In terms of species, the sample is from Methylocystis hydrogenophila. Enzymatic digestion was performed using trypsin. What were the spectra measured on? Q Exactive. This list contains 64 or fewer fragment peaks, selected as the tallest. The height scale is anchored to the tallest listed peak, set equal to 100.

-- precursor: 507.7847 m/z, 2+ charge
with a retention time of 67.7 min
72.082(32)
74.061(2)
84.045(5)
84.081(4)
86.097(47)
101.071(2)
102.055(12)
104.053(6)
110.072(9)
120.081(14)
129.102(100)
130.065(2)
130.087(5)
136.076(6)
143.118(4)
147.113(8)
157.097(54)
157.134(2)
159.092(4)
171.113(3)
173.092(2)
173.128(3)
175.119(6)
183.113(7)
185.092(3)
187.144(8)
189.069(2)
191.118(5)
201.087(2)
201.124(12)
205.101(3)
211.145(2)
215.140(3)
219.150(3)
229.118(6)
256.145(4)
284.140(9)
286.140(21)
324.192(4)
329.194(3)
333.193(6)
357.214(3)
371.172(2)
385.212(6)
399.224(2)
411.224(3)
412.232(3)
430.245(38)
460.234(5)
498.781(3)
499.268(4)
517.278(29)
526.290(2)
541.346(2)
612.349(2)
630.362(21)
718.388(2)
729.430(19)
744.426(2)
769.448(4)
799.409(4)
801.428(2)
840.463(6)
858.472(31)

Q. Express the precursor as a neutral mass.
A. (m/z − 1.00728) × 2 = 1013.555 Da.

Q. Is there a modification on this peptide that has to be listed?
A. None.

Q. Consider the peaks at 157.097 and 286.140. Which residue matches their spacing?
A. Observed 129.043, residue mass 129.043, matched to glutamate (E).

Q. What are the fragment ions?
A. 147.113 -> y1; 333.193 -> y2; 430.245 -> y3; 517.278 -> y4; 630.362 -> y5; 729.430 -> y6; 858.472 -> y7; 157.097 -> b2; 286.140 -> b3; 385.212 -> b4; 130.087 -> y1-NH3; 412.232 -> y3-H2O; 612.349 -> y5-H2O; 840.463 -> y7-H2O; 129.102 -> a2; 357.214 -> a4; 498.781 -> precursor-H2O²⁺; 499.268 -> precursor-NH3²⁺; 173.128 -> internal-LS-CO; 183.113 -> internal-LS-H2O; 185.092 -> internal-SP; 201.124 -> internal-LS; 229.118 -> internal-VE; 256.145 -> internal-PW-CO; 284.140 -> internal-PW; 371.172 -> internal-SPW; 72.082 -> imm. V; 84.045 -> imm. E-H2O; 84.081 -> imm. K-NH3; 86.097 -> imm. L/I; 102.055 -> imm. E; 159.092 -> imm. W

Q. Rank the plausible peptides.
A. GVEVLSPWK (99%)

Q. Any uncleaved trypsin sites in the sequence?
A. It has none.

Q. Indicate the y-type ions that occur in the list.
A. y1, y2, y3, y4, y5, y6 and y7.